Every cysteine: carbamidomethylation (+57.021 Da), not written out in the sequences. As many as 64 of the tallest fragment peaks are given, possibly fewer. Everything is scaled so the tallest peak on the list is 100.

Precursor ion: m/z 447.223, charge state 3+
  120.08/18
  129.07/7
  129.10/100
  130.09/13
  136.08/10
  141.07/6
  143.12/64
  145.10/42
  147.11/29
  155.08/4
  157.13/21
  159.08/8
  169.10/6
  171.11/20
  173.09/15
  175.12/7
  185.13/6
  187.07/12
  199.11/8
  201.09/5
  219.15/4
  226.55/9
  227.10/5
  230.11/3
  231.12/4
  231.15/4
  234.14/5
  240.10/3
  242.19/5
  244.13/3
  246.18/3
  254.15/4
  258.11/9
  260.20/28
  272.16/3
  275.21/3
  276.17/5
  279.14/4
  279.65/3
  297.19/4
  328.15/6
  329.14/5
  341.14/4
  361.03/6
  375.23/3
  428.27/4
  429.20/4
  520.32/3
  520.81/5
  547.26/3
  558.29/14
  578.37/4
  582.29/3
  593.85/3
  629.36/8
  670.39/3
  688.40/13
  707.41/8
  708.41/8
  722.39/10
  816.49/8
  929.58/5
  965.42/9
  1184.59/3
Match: VFKYEDPDQAK (near certain)
Molecular formula: C61H90N14O20; Calculated monoisotopic mass: 1338.6456 Da; Bonds covered: 5 of 10; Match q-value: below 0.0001; Protein: DUF3242 domain-containing protein (Ferpe_1756, H9UE66); Residues: 84-94; Taxon: Fervidobacterium pennivorans; Termini: one end was not made by the enzyme
Ion assignments: y1-H2O 129.10, y1 147.11, Imm-F 120.08, y5 558.29, y1-NH3 130.09, Imm-Y 136.08, y8 965.42, y6-H2O^2+ 328.15, a2 219.15, y4^2+ 231.12, y5^2+ 279.65, y9^2+ 547.26

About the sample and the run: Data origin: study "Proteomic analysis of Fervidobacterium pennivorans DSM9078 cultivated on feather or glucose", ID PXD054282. The sample comes from Fervidobacterium pennivorans DSM 9078. Digest: trypsin. Acquisition was done on Orbitrap Exploris 480.